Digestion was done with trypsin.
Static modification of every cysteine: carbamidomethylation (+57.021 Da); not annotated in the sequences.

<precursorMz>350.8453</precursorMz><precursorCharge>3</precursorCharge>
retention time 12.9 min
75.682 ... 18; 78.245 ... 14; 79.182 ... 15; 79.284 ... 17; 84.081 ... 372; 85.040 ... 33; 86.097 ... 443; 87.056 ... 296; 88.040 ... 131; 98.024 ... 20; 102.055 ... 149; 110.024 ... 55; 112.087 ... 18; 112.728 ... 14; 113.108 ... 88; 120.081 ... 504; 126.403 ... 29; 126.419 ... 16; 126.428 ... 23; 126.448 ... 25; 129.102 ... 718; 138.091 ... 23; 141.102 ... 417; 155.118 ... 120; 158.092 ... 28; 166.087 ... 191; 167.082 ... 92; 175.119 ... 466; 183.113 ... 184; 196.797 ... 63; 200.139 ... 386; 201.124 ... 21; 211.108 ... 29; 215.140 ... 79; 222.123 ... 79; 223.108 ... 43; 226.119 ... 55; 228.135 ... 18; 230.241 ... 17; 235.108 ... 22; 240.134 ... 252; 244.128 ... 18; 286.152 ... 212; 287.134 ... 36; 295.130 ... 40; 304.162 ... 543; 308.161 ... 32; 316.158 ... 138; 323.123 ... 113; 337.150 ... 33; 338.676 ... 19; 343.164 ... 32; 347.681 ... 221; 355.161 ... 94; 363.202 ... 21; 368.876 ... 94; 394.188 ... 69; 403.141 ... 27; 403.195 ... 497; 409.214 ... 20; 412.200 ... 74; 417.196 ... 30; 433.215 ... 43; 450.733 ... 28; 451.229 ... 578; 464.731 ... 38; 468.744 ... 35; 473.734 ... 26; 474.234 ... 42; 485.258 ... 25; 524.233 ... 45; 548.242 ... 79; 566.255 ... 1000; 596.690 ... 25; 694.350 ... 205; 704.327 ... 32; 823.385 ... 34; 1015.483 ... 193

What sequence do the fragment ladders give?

The 3+ precursor at m/z 350.8453 corresponds to a neutral mass of 1049.514 Da.

In the y series, reading runs from the C-terminus and begins at water plus a proton (19.018):
y1 175.119: +156.101 = R
y2 304.162: +129.043 = E
y3 451.229: +147.067 = F
y4 566.255: +115.026 = D
y5 694.350: +128.095 = K
y6 823.385: +129.035 = E
From the last y ion to the intact peptide (MH+): 227.14 = possibly A + R, or L/I + N, or Q + V

Together the steps give [227.14]EKDFER, with each open stretch written as its mass.

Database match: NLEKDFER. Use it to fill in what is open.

- NL: calculated 227.127, observed 227.14
Whole peptide: calculated 1049.514 Da, measured 1049.514.

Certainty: near certain, 99%
Identified fragments: 84.08: Imm-K-NH3; 86.10: Imm-L/I; 87.06: a_1+; 88.04: Imm-D; 102.06: Imm-E; 112.09: Imm-R-NH3; 120.08: Imm-F; 158.09: y_1-NH3+; 175.12: y_1+; 200.14: a_2+; 211.11: b_2-NH3+; 226.12: y_3++; 228.14: b_2+; 244.13: int(KD); 286.15: y_2-H2O+; 287.13: y_2-NH3+; 304.16: y_2+; 338.68: y_5-H2O++; 347.68: y_5++; 403.20: y_6-H2O++; 412.20: y_6++; 433.22: y_3-H2O+; 451.23: y_3+; 468.74: y_7++; 548.24: y_4-H2O+; 566.26: y_4+; 694.35: y_5+; 823.39: y_6+